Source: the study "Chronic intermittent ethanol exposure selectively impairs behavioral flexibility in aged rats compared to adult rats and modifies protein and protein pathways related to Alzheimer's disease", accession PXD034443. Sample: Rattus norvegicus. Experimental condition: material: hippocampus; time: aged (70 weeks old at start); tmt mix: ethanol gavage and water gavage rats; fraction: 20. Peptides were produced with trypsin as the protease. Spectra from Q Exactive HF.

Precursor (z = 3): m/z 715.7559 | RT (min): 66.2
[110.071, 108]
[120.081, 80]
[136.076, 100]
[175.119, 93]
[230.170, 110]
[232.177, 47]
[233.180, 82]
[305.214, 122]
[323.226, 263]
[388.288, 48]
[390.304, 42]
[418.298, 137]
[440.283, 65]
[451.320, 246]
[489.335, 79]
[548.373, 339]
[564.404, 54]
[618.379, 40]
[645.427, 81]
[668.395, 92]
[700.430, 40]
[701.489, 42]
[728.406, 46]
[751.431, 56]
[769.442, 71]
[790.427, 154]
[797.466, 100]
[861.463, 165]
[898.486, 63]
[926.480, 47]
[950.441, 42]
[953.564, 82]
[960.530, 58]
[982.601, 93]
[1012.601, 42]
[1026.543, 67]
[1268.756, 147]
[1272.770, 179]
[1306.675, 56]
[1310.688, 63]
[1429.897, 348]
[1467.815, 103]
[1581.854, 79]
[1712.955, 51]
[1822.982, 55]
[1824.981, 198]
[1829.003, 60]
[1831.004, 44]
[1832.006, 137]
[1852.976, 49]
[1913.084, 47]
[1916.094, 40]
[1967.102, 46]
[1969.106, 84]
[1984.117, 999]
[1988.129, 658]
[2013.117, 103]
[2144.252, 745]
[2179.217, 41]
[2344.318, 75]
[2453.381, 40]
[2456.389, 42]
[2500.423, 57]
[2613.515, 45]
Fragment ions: y1 451.320, y2 564.404, b7 1467.815, b8 1581.854, immonium Y 136.076, cleaved tag 305.214
Proposed peptides: {"[TMTpro]-K[TMTpro]YMLSVDNLK[TMTpro] with a sodium ion in place of a proton (+21.982 Da); the site is not settled": "30%", "anything else": "70%"}
Precursor neutral mass: 2144.246 Da